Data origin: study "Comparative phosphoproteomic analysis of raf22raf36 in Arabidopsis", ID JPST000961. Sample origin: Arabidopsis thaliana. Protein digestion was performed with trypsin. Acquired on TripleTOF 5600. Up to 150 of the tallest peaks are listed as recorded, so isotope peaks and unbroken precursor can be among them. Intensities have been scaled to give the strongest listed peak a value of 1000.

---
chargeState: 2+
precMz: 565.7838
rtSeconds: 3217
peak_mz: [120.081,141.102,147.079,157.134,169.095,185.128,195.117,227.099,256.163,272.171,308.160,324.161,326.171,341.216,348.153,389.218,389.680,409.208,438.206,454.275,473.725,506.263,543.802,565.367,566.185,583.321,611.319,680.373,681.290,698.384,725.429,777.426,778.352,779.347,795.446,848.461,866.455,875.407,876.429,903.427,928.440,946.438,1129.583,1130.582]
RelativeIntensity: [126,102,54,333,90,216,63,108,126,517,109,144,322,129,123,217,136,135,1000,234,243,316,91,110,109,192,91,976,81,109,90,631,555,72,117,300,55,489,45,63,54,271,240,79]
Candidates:
#1 AIAPPELS(+79.97)PR	0.99
PTMs: phosphorylation on S8
Elemental formula: C47H80N13O17P
Monoisotopic mass: 1129.5533 Da
Precursor mass error: -0.2 ppm
Matched intensity: 68%
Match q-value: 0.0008
Observed mass: 1129.553 Da
Residues the ladder does not order: A1-I2, E6-S8, P9-R10
Annotation: 157.134 a2 | 185.128 b2 | 256.163 b3 | 272.171 y2 | 389.218 y7-H3PO4++ | 389.680 y6++ | 438.206 y7++ | 454.275 y4-H3PO4 | 473.725 y8++ | 583.321 y5-H3PO4 | 680.373 y6-H3PO4 | 681.290 y5 | 777.426 y7-H3PO4 | 778.352 y6 | 848.461 y8-H3PO4 | 875.407 y7 | 928.440 y8-H2O | 946.438 y8